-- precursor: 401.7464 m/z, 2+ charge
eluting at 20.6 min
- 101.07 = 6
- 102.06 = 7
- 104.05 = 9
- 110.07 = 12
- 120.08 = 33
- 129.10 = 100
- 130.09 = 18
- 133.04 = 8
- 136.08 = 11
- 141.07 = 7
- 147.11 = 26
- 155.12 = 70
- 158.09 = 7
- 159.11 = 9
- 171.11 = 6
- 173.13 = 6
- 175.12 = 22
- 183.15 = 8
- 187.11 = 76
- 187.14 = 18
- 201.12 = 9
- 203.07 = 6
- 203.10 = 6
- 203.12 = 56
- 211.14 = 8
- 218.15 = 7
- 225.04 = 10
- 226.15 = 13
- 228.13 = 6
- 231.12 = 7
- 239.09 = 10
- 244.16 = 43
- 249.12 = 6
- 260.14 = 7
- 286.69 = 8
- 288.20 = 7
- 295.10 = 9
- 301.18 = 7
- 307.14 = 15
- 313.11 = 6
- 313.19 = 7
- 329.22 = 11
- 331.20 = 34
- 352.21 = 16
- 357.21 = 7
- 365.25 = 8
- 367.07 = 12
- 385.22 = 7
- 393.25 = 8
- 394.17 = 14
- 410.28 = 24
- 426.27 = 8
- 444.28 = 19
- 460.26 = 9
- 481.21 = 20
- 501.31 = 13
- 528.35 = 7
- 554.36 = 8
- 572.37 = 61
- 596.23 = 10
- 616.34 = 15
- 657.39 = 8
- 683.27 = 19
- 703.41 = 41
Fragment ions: 104.05 = imm M; 129.10 = y(1)-H2O; 130.09 = y(1)-NH3; 147.11 = y(1); 203.12 = a(2); 226.15 = y(2)-H2O; 228.13 = b(4)-NH3(2+); 231.12 = b(2); 244.16 = y(2); 286.69 = y(5)(2+); 313.19 = y(3)-H2O; 329.22 = KLS internal; 331.20 = y(3); 352.21 = y(6)(2+); 426.27 = y(4)-H2O; 444.28 = y(4); 460.26 = MKLS internal; 554.36 = y(5)-H2O; 572.37 = y(5); 703.41 = y(6)
Possible peptides: {"VMKLSPK": "99%"}
Calculated mass: 801.4782 Da | Precursor mass error: +0.0 ppm | Cleavages seen: 6 of 6 | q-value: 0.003 | Observed mass: 801.478 Da

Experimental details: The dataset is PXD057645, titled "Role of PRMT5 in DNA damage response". Sample: Homo sapiens. Protein reduced with 5 mM TCEP, alkylated with 50 mM iodoacetamide, trypsin digested (1:50, 16 h, 37 °C), C18 desalted, resuspended in 2% acetonitrile/0.1% formic acid; LC-MS/MS on Orbitrap Exploris 240. Peptides were produced with trypsin as the protease. The instrument in this experiment was Orbitrap Exploris 240; ions were fragmented by HCD.